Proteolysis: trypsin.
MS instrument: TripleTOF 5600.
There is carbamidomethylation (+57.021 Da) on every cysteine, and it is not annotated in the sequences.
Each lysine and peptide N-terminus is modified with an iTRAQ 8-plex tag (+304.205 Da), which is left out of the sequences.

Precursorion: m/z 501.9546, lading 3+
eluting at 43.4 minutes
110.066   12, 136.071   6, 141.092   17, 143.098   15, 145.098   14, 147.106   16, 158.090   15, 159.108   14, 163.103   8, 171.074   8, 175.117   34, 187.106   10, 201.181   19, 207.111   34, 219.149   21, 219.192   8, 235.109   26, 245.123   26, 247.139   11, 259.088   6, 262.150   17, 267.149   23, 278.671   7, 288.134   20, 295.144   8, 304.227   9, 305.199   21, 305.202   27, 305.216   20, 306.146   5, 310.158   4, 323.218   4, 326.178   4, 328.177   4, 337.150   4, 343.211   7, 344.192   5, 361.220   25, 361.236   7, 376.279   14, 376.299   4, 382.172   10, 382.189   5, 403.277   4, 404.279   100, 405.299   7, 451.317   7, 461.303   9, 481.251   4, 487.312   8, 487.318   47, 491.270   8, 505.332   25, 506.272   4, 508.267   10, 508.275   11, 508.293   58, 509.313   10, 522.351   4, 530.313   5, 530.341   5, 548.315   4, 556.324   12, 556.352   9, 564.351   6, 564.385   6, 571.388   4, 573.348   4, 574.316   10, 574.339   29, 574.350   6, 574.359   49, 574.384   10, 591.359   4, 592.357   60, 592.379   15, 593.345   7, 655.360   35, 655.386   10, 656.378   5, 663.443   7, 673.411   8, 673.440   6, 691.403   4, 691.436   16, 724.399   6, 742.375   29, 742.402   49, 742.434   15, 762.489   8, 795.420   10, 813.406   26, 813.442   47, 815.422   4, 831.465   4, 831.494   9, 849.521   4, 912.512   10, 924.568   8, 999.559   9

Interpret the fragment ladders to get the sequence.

Precursor m/z = 501.9546, charge = 3+, neutral mass = 1502.842 Da.

We read the y series from the C-terminus, starting from water plus a proton (19.018):
y1 175.117: +156.099 = R
y2 262.150: +87.033 = S
y3 361.220: +99.070 = V
y4 508.293: +147.073 = F
y5 655.360: +147.067 = F
y6 742.402: +87.042 = S
y8 912.512: +170.110 = a gap consistent with A + V, or G + L/I
Final y -> MH+: 591.34 = a gap consistent with M + R, or T + W, after taking off the terminal +304.21

Reading from the N-terminal end, the b series starts at a proton (1.007):
b1 404.279: +403.272 = V with the terminal +304.21
b2 505.332: +101.053 = T
b3 592.357: +87.025 = S
b4 691.436: +99.079 = V

Across the two ladders, b 691.436 to the complement of y 742.402: 71.02 = A

The matched sequence, VTSVASFFVSR, has a theoretical mass of 1502.840 Da.

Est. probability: 99%
Matched peaks: {"y1-NH3": 158.090, "y1": 175.117, "int SV": 187.106, "int SF": 235.109, "y2-NH3": 245.123, "y2": 262.150, "int FF-CO": 267.149, "int ASF-H2O": 288.134, "int FF": 295.144, "tag ion": 305.216, "int ASF": 306.146, "y5++": 328.177, "y3-H2O": 343.211, "y3-NH3": 344.192, "y3": 361.220, "a1": 376.279, "b1": 404.279, "b2-H2O": 487.318, "y4-NH3": 491.270, "b2": 505.332, "y4": 508.293, "b3-H2O": 574.350, "b3": 592.357, "y5": 655.360, "b4-H2O": 673.411, "b4": 691.436, "y6": 742.402, "y7-H2O": 795.420, "b6-H2O": 831.494, "y8": 912.512}